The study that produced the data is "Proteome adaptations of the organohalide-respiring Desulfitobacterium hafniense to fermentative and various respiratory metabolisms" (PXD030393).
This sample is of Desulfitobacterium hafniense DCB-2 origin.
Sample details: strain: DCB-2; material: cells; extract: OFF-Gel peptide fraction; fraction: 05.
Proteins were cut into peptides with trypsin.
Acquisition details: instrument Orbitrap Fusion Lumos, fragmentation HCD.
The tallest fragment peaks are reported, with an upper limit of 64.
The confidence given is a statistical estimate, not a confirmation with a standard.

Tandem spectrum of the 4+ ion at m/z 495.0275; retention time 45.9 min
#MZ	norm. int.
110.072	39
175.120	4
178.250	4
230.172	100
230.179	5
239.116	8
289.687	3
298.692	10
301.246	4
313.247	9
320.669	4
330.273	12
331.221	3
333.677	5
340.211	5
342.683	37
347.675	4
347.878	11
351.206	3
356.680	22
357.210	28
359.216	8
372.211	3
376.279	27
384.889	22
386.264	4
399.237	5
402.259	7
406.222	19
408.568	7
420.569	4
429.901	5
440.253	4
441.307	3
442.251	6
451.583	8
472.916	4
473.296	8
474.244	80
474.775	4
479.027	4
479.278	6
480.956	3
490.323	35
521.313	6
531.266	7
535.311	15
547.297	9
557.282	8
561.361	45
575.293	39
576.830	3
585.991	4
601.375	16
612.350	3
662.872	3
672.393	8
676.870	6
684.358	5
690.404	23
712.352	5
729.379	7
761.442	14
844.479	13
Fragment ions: y1 +K[TMT6plex] at 376.279 | y2 +N at 490.323 | y3 +A at 561.361 | y4 +E at 690.404 | y5 +A at 761.442 | b1 +[TMT6plex]-E at 359.216 | b2 +D at 474.244 | b3 +T at 575.293 | b4 +H at 712.352 | b4(2+) at 356.680 | b5(2+) +K[TMT6plex] at 535.311 | b5(3+) at 357.210 | b6(3+) +M[Oxidation] at 406.222 | b7(3+) +A at 429.901 | b8(3+) +E at 472.916 | y2-NH3 at 473.296 | y4-H2O at 672.393 | y6-CH4SO at 844.479 | b3-H2O at 557.282 | b4-H2O(2+) at 347.675 | a1 at 331.221 | a3 at 547.297 | a4 at 684.358 | parent-CH4SO(4+) at 479.027 | internal TH at 239.116 | immonium H at 110.072 | tag ion at 230.172 | parent-CH4SO(4+) iso1 at 479.278
Candidate peptides:
#1 [TMT6plex]-EDTHK[TMT6plex]M[Oxidation]AEANK[TMT6plex]	confident
PTMs: a TMT 6/10/11-plex tag on the N-terminus, a TMT 6/10/11-plex tag on K5, oxidation on M6 and a TMT 6/10/11-plex tag on K11; Elemental formula: C75[13C]12H144N19[15N]3O27S; Mass error: +10.3 ppm; Share of listed intensity explained: 70%; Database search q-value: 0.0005; From protein: Small ribosomal subunit protein uS7 (rpsG, B8G1W2); Protein positions: 139-149; Precursor neutral mass: 1976.081 Da; Residues the ladder does not order: none